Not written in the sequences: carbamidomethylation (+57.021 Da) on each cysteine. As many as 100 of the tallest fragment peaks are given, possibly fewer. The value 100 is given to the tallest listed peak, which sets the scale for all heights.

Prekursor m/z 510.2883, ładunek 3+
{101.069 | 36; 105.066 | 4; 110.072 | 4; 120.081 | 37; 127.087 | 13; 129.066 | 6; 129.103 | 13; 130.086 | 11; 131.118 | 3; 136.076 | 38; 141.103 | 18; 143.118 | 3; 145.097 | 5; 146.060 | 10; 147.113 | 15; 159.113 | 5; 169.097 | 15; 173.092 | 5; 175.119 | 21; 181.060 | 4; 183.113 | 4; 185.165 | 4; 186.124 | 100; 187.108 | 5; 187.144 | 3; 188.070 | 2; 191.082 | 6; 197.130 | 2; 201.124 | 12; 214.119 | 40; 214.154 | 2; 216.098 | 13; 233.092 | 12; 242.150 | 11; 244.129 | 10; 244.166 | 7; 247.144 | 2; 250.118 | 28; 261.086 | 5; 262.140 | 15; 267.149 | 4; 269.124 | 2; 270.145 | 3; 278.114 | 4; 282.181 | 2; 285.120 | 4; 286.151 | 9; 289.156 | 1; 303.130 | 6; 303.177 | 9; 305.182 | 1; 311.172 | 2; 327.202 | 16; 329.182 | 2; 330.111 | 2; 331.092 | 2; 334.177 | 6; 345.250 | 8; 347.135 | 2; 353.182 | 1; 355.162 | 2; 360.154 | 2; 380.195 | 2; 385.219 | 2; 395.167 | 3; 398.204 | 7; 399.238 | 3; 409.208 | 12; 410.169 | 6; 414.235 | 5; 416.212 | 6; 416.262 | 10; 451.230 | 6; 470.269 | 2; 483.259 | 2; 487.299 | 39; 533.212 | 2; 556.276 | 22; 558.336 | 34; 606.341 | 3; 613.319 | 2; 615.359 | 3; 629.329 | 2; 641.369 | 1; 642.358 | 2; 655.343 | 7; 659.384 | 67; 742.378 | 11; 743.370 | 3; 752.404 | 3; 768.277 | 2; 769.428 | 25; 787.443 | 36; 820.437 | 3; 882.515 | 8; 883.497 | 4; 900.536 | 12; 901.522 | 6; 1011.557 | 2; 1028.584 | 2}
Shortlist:
1) NVLSSQLQTAALQR (0.99)
Modified residues: none; Calculated monoisotopic mass: 1527.8369 Da; Precursor error: +4.0 ppm; Matched intensity: 52%; Backbone bonds with an ion: 12 of 13; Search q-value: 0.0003; Protein: Basic membrane protein (TPE_2259, S6A1J5); Neutral mass: 1527.843 Da
Peak annotations: y1 175.119 | y2 303.177 | y3 416.262 | y4 487.299 | y5 558.336 | y6 659.384 | y7 787.443 | y9 1028.584 | b2 214.119 | b3 327.202 | b4 414.235 | b6 629.329 | y2-NH3 286.151 | y3-NH3 399.238 | y4-NH3 470.269 | y6-H2O 641.369 | y6-NH3 642.358 | y7-H2O 769.428 | y7-H2O 2+ 385.219 | y8-H2O 882.515 | y8-NH3 883.497 | y9-NH3 1011.557 | b5-H2O 483.259 | a2 186.124 | internal TA-CO 145.097 | internal TA 173.092 | internal LS-H2O 183.113 | internal LS 201.124 | internal QL-CO 214.154 | internal SQ 216.098 | internal QL 242.150 | internal TAA 244.129 | internal SSQ-H2O 285.120 | internal SSQ 303.130 | internal SQL-H2O 311.172 | internal SQL 329.182 | internal LSSQ 416.212
Probable co-eluting peptide: NYSVFFDK/2 at m/z 510.25, with y1 147.113 | y2 262.140 | b2 278.114 | y3 409.208 | y4 556.276 | y5 655.343 | y6 742.378

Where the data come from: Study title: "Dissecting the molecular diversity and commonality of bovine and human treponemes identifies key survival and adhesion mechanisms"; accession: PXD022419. Recorded for this sample: organism: Treponema pedis; material: cell pellet. Proteolysis was carried out with trypsin. The experiment used Q Exactive as its mass spectrometer.